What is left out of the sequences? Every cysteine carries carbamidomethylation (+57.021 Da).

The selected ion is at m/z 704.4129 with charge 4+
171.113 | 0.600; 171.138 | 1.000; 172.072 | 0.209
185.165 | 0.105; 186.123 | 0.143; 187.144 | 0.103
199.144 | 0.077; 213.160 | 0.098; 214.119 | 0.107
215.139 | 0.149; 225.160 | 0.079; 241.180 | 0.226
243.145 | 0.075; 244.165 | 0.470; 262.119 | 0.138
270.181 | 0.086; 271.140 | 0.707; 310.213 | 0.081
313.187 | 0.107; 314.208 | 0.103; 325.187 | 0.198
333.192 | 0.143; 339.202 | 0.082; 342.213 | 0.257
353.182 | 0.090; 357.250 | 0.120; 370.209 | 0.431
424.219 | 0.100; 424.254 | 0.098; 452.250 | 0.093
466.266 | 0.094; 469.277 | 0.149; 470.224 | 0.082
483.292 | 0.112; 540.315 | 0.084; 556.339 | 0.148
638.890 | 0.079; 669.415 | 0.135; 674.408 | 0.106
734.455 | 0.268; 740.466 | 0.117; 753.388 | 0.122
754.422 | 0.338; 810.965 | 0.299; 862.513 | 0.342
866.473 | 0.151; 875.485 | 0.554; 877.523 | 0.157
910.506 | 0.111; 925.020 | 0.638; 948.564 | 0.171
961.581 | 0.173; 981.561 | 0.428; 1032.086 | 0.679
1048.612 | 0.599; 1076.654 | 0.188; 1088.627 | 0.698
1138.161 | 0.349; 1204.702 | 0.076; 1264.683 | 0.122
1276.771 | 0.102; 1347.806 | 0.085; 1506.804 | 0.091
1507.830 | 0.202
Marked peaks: 171.113 (b2); 172.072 (internal GN); 185.165 (internal VL-CO); 186.123 (internal NV-CO); 187.144 (internal LT-CO); 199.144 (internal VV); 213.160 (internal VL); 214.119 (internal NV); 215.139 (internal LT); 244.165 (y2); 270.181 (b3); 271.140 (internal VGN); 313.187 (internal NVV); 314.208 (internal VLT); 339.202 (internal QLP); 357.250 (y3); 370.209 (internal VVGN); 424.219 (b5-NH3); 466.266 (y9-NH3++); 540.315 (b6); 556.339 (y5); 638.890 (y12++); 674.408 (y13++); 734.455 (b8-H2O); 740.466 (y7); 754.422 (y14++); 810.965 (y15++); 866.473 (y16-H2O++); 875.485 (y16++); 877.523 (y8); 925.020 (y17++); 948.564 (y9); 981.561 (y18++); 1032.086 (y19++); 1076.654 (y10); 1088.627 (y20++); 1138.161 (y21++); 1276.771 (y12); 1347.806 (y13); 1507.830 (y14)
Possible identities:
1. AVVGNVVLTLVEICASLKAHALAQLPK, 0.99
Modifications: only the fixed ones
Chemical formula: C127H220N34O35S
Matched intensity: 68%
Backbone bonds with an ion: 19 of 26
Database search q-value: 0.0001
Protein: HEAT repeat-containing protein 1 homolog (Heatr1, Q9VM75)
Location: 1656-1682
Stretches of unproven order: A1-V2, G4-V6, S16-L17, A21-L22, A23-Q24, P26-K27

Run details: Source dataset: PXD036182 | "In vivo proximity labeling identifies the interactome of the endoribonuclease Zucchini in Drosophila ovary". Sample from Drosophila melanogaster. TurboID proximity labeling in Drosophila ovaries was used to map the proximal proteome of the piRNA biogenesis endoribonuclease Zucchini (Zuc). Biotinylated peptides from ovaries expressing Zuc-TurboID were compared with a control TurboID construct, here a nuclear export signal (NES) TurboID. Sample conditions: material: ovary; genotype: transgenic Zucchini-TurboID; treatment: bait: Zucchini-TurboID; extract: streptavidin-enriched biotinylated peptides. Cleaved with trypsin. Spectra from Orbitrap Eclipse, fragmentation method HCD.